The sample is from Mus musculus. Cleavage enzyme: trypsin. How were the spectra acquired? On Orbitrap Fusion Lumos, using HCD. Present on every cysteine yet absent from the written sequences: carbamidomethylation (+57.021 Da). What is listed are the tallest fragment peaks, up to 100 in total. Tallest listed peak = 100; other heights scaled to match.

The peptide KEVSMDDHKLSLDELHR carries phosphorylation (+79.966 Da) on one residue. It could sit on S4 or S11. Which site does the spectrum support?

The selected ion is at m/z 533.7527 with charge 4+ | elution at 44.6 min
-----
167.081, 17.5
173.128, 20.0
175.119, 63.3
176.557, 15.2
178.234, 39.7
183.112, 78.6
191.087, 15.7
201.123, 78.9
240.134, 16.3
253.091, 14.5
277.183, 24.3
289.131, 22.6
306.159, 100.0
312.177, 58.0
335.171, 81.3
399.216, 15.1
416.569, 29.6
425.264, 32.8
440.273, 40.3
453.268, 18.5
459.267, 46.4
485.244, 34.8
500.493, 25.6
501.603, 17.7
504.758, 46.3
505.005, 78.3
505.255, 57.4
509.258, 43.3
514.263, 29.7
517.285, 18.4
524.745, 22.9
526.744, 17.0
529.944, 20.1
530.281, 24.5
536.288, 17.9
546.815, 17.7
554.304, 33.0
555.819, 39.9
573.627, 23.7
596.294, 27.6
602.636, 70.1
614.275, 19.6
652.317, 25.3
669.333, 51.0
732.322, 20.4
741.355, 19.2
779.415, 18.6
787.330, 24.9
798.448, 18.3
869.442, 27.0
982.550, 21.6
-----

For y(10)+++ at 416.569, y(9)++ at 555.819 and y(7) at 869.442, S4 gives a match and placement on S11 gives none. The modification is placed on S4, which gives KEVS[Phospho]MDDHKLSLDELHR.

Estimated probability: 98%
Assigned peaks:
- y(1), 175.119
- y(2), 312.177
- y(3), 425.264
- y(4), 554.304
- y(5), 669.333
- y(5)++, 335.171
- y(7), 869.442
- y(8), 982.550
- y(9)++, 555.819
- y(10)+++, 416.569
- b(12)++, 732.322
- y(4)-H2O, 536.288
- y(5)-NH3, 652.317
- y(9)-H2O++, 546.815
- b(2)-H2O, 240.134
- b(7)-H3PO4, 787.330
- b(9)-H3PO4++, 526.744
- precursor-H3PO4++++, 509.258